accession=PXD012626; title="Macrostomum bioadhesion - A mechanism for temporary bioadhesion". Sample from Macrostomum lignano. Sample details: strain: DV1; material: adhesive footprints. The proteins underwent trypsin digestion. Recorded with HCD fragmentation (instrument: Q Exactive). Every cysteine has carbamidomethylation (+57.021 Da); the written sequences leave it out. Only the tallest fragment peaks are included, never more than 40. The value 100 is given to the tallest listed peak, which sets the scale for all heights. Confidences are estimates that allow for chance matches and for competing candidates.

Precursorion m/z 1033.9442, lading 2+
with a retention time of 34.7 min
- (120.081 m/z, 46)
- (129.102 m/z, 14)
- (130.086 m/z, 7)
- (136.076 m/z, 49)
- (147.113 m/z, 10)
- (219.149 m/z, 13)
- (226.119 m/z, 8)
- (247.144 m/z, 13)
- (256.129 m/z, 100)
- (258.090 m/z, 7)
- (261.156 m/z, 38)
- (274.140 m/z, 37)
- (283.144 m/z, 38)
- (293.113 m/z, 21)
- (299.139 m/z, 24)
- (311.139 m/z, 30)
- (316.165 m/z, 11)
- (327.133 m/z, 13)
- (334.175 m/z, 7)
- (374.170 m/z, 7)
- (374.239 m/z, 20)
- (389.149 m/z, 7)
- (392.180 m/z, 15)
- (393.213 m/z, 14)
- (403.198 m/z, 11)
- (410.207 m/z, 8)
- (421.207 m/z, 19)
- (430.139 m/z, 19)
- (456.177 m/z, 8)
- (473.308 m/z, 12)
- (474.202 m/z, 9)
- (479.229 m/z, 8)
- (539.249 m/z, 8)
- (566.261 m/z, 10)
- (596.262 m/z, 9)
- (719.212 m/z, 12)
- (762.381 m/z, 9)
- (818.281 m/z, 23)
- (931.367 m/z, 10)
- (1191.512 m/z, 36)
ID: SSVFYYEPCGDCEVINK - 99%
Mods: only the fixed ones
Elemental formula: C90H131N21O31S2
Precursor error: -1.1 ppm
Intensity explained: 90%
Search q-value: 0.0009
Precursor neutral mass: 2065.874 Da
Residues whose order the peaks leave open: S1-V3, Y5-E7, P8-D11, C12-E13
Fragment ions: 147.113 is y1, 261.156 is y2, 374.239 is y3, 473.308 is y4, 762.381 is y6, 1191.512 is y10, 596.262 is y10^2, 274.140 is b3, 421.207 is b4, 129.102 is y1-18, 130.086 is y1-17, 256.129 is b3-18, 403.198 is b4-18, 566.261 is b5-18, 393.213 is a4, 219.149 is internal-VF-28, 247.144 is internal-VF, 258.090 is internal-PC, 283.144 is internal-FY-28, 293.113 is internal-YE, 299.139 is internal-YY-28, 311.139 is internal-FY, 316.165 is internal-SVF-18, 327.133 is internal-YY, 334.175 is internal-SVF, 389.149 is internal-CEV, 410.207 is internal-VFY, 430.139 is internal-PCGD, 456.177 is internal-YYE, 474.202 is internal-FYY, 719.212 is internal-PCGDCE, 120.081 is imm(F), 136.076 is imm(Y)